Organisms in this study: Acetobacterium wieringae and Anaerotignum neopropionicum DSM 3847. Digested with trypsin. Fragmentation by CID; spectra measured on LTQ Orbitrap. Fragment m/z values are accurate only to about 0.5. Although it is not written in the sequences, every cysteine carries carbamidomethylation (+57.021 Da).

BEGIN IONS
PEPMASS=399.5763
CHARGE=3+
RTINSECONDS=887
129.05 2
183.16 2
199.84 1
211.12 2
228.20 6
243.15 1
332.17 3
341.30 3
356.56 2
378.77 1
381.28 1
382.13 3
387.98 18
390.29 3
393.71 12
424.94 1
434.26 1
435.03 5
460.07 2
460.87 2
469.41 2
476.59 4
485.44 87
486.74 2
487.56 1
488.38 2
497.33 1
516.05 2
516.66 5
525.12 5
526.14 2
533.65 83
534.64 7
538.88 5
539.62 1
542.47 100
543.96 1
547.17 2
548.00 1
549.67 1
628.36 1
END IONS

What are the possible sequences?
INTRPVNAALK
Conf.: confident

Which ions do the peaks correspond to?
y8++ 435.03, y10++ 542.47, b2+ 228.20, b6++ 341.30, y10-H2O++ 533.65, b4+ or y9++ 485.44, parent-H2O+++ 393.71

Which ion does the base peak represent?
mz=542.47; ion=y10++; description=the last 10 residues (NTRPVNAALK), charge 2+

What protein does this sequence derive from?
DNA-directed RNA polymerase subunit beta (rpoB, A0A1F2PEM3, Acetobacterium wieringae), residues 474 to 484.

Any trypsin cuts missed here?
No site was missed.